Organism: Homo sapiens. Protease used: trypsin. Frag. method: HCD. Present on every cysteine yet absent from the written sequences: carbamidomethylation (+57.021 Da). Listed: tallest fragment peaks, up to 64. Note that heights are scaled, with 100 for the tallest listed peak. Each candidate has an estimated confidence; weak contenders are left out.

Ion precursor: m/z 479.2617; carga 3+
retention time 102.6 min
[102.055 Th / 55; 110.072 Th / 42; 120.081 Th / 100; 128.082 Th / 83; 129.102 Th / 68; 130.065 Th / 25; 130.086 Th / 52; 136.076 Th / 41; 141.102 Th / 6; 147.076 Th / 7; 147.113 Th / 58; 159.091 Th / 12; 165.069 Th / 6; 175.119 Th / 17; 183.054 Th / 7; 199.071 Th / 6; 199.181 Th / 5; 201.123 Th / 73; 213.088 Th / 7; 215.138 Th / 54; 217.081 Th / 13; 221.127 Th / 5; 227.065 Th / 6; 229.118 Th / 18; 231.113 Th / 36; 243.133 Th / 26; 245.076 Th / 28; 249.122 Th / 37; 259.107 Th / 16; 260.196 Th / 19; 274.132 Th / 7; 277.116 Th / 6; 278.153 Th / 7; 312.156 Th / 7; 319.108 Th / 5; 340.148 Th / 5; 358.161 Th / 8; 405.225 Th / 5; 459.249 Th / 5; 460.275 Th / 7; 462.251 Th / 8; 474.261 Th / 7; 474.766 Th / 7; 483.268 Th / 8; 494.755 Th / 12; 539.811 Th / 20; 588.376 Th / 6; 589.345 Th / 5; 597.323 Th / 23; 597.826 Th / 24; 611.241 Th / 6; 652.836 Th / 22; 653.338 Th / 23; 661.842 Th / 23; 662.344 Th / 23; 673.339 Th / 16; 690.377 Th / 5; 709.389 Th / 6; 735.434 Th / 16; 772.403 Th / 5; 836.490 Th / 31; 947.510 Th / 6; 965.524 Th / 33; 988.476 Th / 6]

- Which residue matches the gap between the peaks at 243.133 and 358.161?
  The gap equals 115.028 and corresponds to aspartate (D), which has a residue mass of 115.027.

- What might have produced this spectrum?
    IEDIETFKEALK - 0.99

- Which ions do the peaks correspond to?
  120.081,immonium F
201.123,internal DI-CO
129.102,y(1)-H2O
147.113,y(1)
102.055,immonium E
215.138,a(2)
130.086,y(1)-NH3
249.122,internal TF
231.113,internal TF-H2O
965.524,y(8)
836.490,y(7)
245.076,internal ED
243.133,b(2)
597.826,y(10)++ 13C
597.323,y(10)++
653.338,y(11)-NH3++
662.344,y(11)++ 13C
661.842,y(11)++
652.836,y(11)-H2O++
539.811,y(9)++
260.196,y(2)
229.118,internal DI
735.434,y(6)
217.081,internal ED-CO
358.161,b(3)
483.268,y(8)++
474.766,y(8)-H2O++ 13C
474.261,y(8)-H2O++
460.275,y(4)
227.065,internal ED-H2O
588.376,y(5)
947.510,y(8)-H2O
221.127,internal TF-CO
340.148,b(3)-H2O

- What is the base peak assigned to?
  The signal at m/z 120.081 corresponds to immonium F, namely the immonium ion of phenylalanine.

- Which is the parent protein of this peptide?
  Glutamine and serine-rich protein 1 (QSER1, Q2KHR3), residues 1364 to 1375.

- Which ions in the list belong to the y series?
  y1, y2, y4, y5, y6, y7, y8, y9, y10 and y11.

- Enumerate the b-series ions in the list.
  b2 and b3.